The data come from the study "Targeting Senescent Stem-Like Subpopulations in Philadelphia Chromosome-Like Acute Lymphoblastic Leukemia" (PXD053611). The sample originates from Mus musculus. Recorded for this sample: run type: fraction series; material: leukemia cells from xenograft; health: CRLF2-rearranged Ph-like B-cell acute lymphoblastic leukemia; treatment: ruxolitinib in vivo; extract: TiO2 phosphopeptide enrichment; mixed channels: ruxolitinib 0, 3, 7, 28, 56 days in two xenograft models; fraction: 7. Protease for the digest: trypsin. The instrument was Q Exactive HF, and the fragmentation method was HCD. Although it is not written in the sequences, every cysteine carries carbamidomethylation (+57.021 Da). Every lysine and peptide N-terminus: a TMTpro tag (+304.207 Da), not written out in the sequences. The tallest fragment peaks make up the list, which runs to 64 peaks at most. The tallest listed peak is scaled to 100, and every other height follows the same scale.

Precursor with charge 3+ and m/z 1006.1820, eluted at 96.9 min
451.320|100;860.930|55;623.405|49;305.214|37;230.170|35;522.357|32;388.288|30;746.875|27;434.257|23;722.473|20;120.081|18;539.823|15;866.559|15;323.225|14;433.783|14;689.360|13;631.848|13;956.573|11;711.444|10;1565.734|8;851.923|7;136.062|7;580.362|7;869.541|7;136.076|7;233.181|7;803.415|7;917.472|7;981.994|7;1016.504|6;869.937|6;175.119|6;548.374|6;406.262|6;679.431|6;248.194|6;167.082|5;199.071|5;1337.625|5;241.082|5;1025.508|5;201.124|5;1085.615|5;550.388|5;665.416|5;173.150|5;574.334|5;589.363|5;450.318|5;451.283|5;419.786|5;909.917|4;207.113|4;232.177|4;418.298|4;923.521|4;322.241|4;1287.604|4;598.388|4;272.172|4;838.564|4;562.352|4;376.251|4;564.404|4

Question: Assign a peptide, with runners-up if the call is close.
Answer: EKPDS[+79.9663]DDDLDIESFVTAK
Estimated confidence: near certain

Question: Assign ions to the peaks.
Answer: 451.320 -> y1, 860.930 -> b10-H3PO4 2+, 623.405 -> y3, 305.214 -> tag ion, 522.357 -> y2, 746.875 -> b8-H3PO4 2+, 434.257 -> b1, 722.473 -> y4, 120.081 -> immonium F, 539.823 -> b4 2+, 866.559 -> b2, 433.783 -> b2 2+, 689.360 -> b7-H3PO4 2+, 631.848 -> b6-H3PO4 2+, 956.573 -> y6, 869.541 -> y5, 803.415 -> b9-H3PO4 2+, 917.472 -> b11-H3PO4 2+, 981.994 -> b12-H3PO4 2+, 406.262 -> a1, 1025.508 -> b13-H3PO4 2+, 201.124 -> internal VT, 1085.615 -> y7, 574.334 -> b5-H3PO4 2+, 909.917 -> b10 2+, 838.564 -> a2

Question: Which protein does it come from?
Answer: Leucine zipper protein 1 (Luzp1, Q8R4U7), residues 656 to 673 (not unique: other genes encoding it, 1).

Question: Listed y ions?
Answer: y1, y2, y3, y4, y5, y6 and y7.

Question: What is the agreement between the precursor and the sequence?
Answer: Theoretical m/z = 1006.1789, thus error = +3.1 ppm.

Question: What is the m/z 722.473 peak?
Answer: m/z: 722.473 | Ion: y4 | Description: the last 4 residues (VTAK), charge 1+